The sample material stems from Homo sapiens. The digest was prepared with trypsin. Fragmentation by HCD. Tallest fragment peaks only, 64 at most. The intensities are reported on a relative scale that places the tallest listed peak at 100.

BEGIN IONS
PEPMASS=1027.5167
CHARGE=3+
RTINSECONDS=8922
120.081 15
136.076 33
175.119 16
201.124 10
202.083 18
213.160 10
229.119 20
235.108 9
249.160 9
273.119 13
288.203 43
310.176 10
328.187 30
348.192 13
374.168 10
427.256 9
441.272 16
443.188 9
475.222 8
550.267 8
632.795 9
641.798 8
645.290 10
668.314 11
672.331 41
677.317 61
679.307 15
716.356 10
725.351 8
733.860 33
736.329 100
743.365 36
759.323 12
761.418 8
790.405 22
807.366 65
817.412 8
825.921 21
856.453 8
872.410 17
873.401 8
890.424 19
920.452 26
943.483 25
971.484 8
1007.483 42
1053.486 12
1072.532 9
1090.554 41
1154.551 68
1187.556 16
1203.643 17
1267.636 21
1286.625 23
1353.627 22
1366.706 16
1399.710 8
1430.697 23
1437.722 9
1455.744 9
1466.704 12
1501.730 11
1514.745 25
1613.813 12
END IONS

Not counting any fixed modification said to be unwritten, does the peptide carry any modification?
Yes, this peptide has oxidation on M25.

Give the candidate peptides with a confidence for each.
NSATSTTNLYTQALLAYIFSLAGEM[Oxidation]DIR 99%

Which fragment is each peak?
736.329	y_6
807.366	y_7
288.203	y_2
1007.483	y_9
1090.554	y_10-CH4SO
672.331	y_6-CH4SO
743.365	y_7-CH4SO
136.076	imm(Y)
920.452	y_8
943.483	y_9-CH4SO
1430.697	y_12
1353.627	b_13
1267.636	y_11
229.119	internal-DI
890.424	b_9
202.083	b_2
1203.643	y_11-CH4SO
872.410	b_9-H2O
1366.706	y_12-CH4SO
175.119	y_1
679.307	y_5
120.081	imm(F)
348.192	internal-LAY
273.119	b_3
1053.486	b_10
759.323	b_8-H2O
1466.704	b_14
1501.730	y_13
374.168	b_4
201.124	internal-SL
645.290	b_7-H2O
235.108	internal-AY
443.188	b_5-H2O
856.453	y_8-CH4SO
550.267	y_4
873.401	b_9-NH3

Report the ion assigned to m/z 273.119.
The peak at m/z 273.119 is assigned to b_3, which represents the first 3 residues (NSA), charge 1+.

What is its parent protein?
Alpha-2-macroglobulin-like protein 1 (A2ML1, A8K2U0), residues 1126 to 1153.

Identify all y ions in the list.
y1, y2, y4, y5, y6, y7, y8, y9, y11, y12 and y13.